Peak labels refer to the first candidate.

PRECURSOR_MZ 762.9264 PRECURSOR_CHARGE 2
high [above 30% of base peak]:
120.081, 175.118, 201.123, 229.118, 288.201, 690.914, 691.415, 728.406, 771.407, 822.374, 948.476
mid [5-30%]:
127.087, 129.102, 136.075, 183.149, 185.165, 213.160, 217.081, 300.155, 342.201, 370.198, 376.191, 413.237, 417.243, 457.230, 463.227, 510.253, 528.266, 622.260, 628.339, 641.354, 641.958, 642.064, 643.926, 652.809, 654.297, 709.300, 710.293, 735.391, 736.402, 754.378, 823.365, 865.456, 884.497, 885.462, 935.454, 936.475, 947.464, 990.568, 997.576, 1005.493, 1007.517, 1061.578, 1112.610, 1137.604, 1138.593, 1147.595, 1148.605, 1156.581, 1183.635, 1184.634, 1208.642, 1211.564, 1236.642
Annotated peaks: y1 +R = 175.118; y6 = 771.407; y7 +I = 884.497; y8 +L = 997.576; y9 +D = 1112.610; y10 +A = 1183.635; b2 +DI = 229.118; b3 +L = 342.201; b4 +A = 413.237; b5 +D = 528.266; b6 +L = 641.354; y6-NH3 = 754.378; b5-H2O = 510.253; a2 = 201.123; int(LAD) = 300.155; y10 13C = 1184.634
First choice: DILADLIPK(carb)EQAR (probable, 90%)
Modifications: carbamylation on K9 | Molecular formula: C66H113N19O22 | Calculated monoisotopic mass: 1523.8308 Da | Precursor error: +4.9 ppm | Bonds covered: 7 of 12 | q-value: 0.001 | From protein: Citrate synthase (CS, A0A8P0T1Y0) | Location: 35-47 | Organism: Canis lupus | Precursor neutral mass: 1523.838 Da | Stretches of unproven order: D1-I2, P8-A12

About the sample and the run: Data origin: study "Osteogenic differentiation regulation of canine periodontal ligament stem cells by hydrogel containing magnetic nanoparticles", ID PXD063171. The sample was obtained from Canis lupus lupus. The peptides come from proteins digested with trypsin. Tandem mass spectra were obtained on Q Exactive.